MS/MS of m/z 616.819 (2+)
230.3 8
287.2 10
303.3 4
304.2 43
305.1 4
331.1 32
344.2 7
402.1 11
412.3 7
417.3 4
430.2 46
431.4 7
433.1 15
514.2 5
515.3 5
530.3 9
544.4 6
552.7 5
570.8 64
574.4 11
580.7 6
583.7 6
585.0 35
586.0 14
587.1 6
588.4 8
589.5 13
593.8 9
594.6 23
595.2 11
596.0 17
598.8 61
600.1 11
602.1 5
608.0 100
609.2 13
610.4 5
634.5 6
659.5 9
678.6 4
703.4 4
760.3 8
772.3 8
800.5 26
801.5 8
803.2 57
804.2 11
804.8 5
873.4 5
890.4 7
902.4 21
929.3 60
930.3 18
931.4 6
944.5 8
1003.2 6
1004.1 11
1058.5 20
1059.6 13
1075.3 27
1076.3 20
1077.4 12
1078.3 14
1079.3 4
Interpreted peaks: a1 = 303.3 | y2 = 304.2 | b1 = 331.1 | a2 or y7^2 = 402.1 | b2-H2O = 412.3 | b2 = 430.2 | b2 iso1 = 431.4 | y3 = 433.1 | y5-NH3 = 602.1 | parent-H2O^2 = 608.0 | b6 = 800.5 | b6 iso1 = 801.5 | y7 = 803.2 | y7 iso1 = 804.2 | y8 = 902.4 | b7 = 929.3 | b7 iso1 = 930.3 | b8 = 1058.5 | b8 iso1 = 1059.6
Shortlist:
- (tmt)-TVPSGEEER | 95%
Molecular formula: C48[13C]4H86N13[15N]O20 | Explained intensity: 48% | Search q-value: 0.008 | Taxon: Mus musculus | Precursor neutral mass: 1231.623 Da | Residues the ladder does not order: P3-E6

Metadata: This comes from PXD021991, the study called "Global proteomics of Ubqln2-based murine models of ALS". The study's record names Homo sapiens and Mus musculus. Sample conditions: material: hippocampus; tmt channels: Ubqln2 knockout and wild type littermates mixed; method: TMT10-plex SPS-MS3, Orbitrap Fusion; fraction: 5. For digestion, trypsin was used. The spectra were recorded with CID fragmentation. Fragments were measured at unit resolution, so match them within 0.5 m/z.